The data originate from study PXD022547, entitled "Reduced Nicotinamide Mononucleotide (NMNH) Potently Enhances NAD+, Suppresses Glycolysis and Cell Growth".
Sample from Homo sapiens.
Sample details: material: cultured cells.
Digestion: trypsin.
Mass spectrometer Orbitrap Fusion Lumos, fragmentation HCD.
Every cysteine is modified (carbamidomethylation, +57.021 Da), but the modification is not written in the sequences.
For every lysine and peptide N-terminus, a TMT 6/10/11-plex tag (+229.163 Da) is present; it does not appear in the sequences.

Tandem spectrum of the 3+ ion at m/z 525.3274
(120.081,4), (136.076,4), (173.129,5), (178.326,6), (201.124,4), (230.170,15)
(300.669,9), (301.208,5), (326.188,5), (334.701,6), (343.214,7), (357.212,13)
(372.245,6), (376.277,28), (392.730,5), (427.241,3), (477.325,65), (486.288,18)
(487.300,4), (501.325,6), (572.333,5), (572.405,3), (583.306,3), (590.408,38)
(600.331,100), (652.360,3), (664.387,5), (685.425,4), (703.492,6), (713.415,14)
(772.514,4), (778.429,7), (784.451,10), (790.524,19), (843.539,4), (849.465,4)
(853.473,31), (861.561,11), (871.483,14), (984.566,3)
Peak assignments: {"y1": 376.28, "y2": 477.33, "y3": 590.41, "y4": 703.49, "y5": 790.52, "y6": 861.56, "b1": 301.21, "b2": 372.25, "b3": 486.29, "b4": 600.33, "b5": 713.42, "b6": 784.45, "b7": 871.48, "b8": 984.57, "y5-H2O": 772.51, "b4-NH3": 583.31, "b7-H2O": 853.47, "a4": 572.33, "a5": 685.43, "internal SL-CO": 173.13, "internal SL": 201.12, "tag ion": 230.17}
Ranking:
  AANNIASLLTK - confident, 99%
Mods: only the fixed ones; Molecular formula: C64[13C]8H126N16[15N]2O20; Precursor error: -0.1 ppm; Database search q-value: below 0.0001; Taxon: Homo sapiens; Measured neutral mass: 1572.960 Da